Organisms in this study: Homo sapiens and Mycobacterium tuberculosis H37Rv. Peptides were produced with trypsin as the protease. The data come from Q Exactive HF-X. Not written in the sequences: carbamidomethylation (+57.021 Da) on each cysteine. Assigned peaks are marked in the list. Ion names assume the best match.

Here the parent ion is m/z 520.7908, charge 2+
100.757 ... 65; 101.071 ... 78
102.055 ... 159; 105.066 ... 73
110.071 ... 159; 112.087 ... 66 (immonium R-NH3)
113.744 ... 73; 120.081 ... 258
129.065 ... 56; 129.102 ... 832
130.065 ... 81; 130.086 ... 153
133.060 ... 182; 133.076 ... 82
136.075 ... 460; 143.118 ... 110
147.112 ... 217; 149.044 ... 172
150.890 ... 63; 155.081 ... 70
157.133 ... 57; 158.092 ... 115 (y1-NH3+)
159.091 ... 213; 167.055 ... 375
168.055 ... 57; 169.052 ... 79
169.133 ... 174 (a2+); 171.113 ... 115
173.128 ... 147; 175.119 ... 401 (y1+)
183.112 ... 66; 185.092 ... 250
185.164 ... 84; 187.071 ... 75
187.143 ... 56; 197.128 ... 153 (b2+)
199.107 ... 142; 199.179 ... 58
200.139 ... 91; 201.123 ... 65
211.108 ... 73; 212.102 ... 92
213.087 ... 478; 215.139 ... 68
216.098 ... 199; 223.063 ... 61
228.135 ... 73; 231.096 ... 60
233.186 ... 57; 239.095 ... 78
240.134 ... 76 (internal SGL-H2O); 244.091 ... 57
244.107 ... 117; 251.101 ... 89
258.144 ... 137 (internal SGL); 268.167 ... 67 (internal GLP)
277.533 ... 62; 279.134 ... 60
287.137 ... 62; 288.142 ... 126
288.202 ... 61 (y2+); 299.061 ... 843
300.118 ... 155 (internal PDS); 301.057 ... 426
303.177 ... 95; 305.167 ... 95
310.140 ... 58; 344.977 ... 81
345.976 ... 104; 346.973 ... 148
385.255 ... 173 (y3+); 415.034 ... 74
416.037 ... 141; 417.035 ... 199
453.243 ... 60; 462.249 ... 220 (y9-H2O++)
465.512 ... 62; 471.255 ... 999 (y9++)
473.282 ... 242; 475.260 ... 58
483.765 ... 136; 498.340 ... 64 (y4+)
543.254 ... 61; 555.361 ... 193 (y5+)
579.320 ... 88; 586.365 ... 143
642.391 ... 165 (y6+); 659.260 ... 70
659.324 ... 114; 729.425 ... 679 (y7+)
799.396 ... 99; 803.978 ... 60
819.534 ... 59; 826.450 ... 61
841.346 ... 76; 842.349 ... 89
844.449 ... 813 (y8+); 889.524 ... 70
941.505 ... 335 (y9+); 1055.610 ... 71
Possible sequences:
1. VPDSSGLPLR [99%]
Intensity explained: 32% | Cleavages seen: 9 of 9 | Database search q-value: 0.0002 | From protein: Vesiculogenesis and immune response regulator (virR, P96277) | Species: Mycobacterium tuberculosis